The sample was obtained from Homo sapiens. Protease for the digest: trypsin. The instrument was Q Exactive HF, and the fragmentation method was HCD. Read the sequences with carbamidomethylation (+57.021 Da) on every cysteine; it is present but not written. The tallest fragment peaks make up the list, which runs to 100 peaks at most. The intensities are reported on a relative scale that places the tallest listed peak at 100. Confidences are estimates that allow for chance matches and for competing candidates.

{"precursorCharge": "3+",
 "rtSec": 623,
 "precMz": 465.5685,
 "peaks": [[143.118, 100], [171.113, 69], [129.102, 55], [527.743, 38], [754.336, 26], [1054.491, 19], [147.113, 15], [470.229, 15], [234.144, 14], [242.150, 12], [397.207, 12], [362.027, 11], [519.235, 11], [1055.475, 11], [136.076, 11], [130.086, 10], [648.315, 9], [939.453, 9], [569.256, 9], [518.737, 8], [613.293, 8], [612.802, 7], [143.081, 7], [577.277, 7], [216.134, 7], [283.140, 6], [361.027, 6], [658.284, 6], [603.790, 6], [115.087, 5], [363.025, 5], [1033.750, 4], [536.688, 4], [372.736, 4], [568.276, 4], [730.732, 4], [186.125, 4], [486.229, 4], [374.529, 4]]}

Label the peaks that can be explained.
| m/z | ion |
|---|---|
| 147.113 | y1 |
| 234.144 | y2 |
| 397.207 | y3 |
| 569.256 | y5 |
| 754.336 | y7 |
| 939.453 | y9 |
| 470.229 | y9++ |
| 527.743 | y10++ |
| 577.277 | y11++ |
| 612.802 | y12++ |
| 648.315 | y13++ |
| 171.113 | b2 |
| 242.150 | b3 |
| 129.102 | y1-H2O |
| 130.086 | y1-NH3 |
| 216.134 | y2-H2O |
| 518.737 | y10-H2O++ |
| 519.235 | y10-NH3++ |
| 568.276 | y11-H2O++ |
| 603.790 | y12-H2O++ |
| 143.118 | a2 |
| 115.087 | int AA-CO |
| 143.081 | int AA |
| 186.125 | int GK |
| 136.076 | imm(Y) |

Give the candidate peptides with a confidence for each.
- VAAVN[Deamidated]GKGQGDYSK (99%)